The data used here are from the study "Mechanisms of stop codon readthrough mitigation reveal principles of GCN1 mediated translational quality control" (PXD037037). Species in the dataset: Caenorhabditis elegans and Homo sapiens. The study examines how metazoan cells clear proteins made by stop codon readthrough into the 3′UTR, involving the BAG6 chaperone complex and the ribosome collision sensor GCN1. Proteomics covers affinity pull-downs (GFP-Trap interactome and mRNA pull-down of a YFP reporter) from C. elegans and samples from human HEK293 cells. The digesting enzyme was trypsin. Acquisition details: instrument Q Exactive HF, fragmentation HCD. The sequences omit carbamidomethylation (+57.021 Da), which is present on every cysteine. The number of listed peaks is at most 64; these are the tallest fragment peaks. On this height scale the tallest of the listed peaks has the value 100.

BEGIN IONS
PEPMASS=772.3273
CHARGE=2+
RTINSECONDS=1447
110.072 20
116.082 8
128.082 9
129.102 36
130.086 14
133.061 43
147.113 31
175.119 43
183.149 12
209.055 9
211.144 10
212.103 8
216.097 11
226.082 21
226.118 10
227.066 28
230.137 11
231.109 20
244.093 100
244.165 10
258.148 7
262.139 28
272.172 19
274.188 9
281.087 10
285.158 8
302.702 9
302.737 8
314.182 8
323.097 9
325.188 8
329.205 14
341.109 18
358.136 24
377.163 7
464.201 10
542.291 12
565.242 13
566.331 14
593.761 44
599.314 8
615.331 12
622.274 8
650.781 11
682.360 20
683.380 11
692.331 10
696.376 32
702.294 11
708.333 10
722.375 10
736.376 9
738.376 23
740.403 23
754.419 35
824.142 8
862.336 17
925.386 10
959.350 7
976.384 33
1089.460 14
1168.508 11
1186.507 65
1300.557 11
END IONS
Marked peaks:
147.113  y1+ +K
262.139  y2+ +D
377.163  y3+ +D
464.201  y4+ +S
565.242  y5+ +T
702.294  y6+ +H
862.336  y7+ +C
976.384  y8+ +N
1089.460  y9+ +I
1186.507  y10+ +P
593.761  y10++
1300.557  y11+ +N
650.781  y11++
244.093  b2+ +DQ
358.136  b3+ +N
129.102  y1-H2O+
130.086  y1-NH3+
959.350  y8-NH3+
1168.508  y10-H2O+
226.082  b2-H2O+
227.066  b2-NH3+
341.109  b3-NH3+
216.097  a2+
183.149  internal PI-CO
211.144  internal PI
212.103  internal NP
325.188  internal NPI
622.274  internal PINCH
110.072  imm H
Rank 1: DQNPINCHTSDDK
How sure: secure
PTMs: only the fixed ones
Molecular formula: C60H94N20O26S
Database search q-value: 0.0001
Precursor neutral mass: 1542.640 Da
Residues the ladder does not order: D1-Q2